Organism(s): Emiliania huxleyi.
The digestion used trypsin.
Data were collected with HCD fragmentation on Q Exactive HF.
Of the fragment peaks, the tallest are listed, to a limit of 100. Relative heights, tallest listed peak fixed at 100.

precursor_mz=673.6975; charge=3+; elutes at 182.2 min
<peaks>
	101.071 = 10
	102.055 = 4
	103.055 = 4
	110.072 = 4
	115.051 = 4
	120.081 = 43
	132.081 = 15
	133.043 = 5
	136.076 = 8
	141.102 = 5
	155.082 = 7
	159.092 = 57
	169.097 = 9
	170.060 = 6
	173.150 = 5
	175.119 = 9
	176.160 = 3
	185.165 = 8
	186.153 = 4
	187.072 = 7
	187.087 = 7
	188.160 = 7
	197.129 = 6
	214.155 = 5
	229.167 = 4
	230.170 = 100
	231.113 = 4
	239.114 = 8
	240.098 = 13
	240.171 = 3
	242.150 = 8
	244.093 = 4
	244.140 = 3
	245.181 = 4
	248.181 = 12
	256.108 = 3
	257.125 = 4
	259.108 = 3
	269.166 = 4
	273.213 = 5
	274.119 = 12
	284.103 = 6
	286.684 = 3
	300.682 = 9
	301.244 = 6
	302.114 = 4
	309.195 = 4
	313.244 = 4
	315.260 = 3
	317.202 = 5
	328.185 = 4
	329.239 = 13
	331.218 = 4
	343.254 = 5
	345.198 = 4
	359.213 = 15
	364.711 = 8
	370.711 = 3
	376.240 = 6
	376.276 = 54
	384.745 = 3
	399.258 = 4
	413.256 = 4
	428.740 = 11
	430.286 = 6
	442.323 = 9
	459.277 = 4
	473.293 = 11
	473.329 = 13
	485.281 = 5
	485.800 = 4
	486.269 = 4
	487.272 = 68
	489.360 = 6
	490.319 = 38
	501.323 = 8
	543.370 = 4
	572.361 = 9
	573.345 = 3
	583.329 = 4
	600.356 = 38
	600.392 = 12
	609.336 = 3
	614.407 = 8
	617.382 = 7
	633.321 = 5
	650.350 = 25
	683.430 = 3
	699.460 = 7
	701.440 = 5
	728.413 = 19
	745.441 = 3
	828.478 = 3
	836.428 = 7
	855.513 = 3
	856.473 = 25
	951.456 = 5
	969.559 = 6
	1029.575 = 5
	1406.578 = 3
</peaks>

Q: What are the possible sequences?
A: [TMT6plex]-EQLQQLVDWC[Carbamidomethyl]NK[TMT6plex]
Posterior probability: 99%

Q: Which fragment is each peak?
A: whole tag = 230.170, b2 = 487.272, imm W = 159.092, y1 = 376.276, y2 = 490.319, b3 = 600.356, y3 = 650.350, b5 = 856.473, b4 = 728.413, b1 = 359.213, y2-NH3 = 473.293, imm Q = 101.071, a3 = 572.361, y4 = 836.428, b6 = 969.559, y5 = 951.456, imm C(cam) = 133.043, y3-NH3 = 633.321, imm E = 102.055, a2 = 459.277, a1 = 331.218, b3-NH3 = 583.329, int. LVD = 328.185, a5 = 828.478

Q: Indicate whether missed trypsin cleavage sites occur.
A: Zero.

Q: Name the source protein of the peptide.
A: Aminotransferase class I/classII large domain-containing protein (EMIHUDRAFT_456646, R1EUC3), residues 225 to 236; the same sequence is also encoded elsewhere (other genes: 1).

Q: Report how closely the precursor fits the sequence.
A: The m/z calculates to 673.6960, so the error is +2.3 ppm.